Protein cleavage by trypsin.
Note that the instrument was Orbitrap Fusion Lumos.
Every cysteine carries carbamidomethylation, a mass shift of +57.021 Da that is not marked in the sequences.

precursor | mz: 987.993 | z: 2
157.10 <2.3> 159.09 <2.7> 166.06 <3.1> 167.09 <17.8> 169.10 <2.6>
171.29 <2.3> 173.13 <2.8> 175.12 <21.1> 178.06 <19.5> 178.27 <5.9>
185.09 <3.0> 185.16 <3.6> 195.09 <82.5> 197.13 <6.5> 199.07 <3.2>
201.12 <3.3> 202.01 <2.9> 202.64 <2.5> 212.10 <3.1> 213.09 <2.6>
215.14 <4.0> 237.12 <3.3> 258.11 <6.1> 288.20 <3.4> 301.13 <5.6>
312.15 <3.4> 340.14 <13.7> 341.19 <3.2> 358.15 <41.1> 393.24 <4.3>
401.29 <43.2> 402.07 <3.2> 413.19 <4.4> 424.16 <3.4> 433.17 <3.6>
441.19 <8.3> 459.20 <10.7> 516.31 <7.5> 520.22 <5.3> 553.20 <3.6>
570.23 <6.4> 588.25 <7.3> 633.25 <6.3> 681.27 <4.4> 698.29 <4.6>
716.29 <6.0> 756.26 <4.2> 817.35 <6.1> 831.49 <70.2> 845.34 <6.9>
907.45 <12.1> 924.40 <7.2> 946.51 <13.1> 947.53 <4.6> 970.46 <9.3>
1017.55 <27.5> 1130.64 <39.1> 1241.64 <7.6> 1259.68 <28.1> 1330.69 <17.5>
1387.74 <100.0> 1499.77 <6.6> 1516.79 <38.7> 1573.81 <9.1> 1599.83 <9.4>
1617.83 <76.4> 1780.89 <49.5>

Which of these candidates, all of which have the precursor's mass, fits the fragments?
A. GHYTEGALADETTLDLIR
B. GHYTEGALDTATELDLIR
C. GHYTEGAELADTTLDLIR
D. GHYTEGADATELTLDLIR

The peptide is GHYTEGAELADTTLDLIR (C). Matches among the b and y ions: 15 for A, 14 for B, 19 for C and 14 for D.

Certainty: 99%
Assigned peaks: [(167.09, "a2"), (175.12, "y1"), (195.09, "b2"), (258.11, "internal EGA"), (288.20, "y2"), (301.13, "internal HY"), (340.14, "b3-18"), (358.15, "b3"), (401.29, "y3"), (441.19, "b4-18"), (459.20, "b4"), (516.31, "y4"), (570.23, "b5-18"), (588.25, "b5"), (698.29, "b7-18"), (716.29, "b7"), (817.35, "a8"), (831.49, "y7"), (845.34, "b8"), (946.51, "y8"), (1017.55, "y9"), (1130.64, "y10"), (1259.68, "y11"), (1387.74, "y13"), (1499.77, "y14-17"), (1516.79, "y14"), (1599.83, "y15-18"), (1617.83, "y15"), (1780.89, "y16")]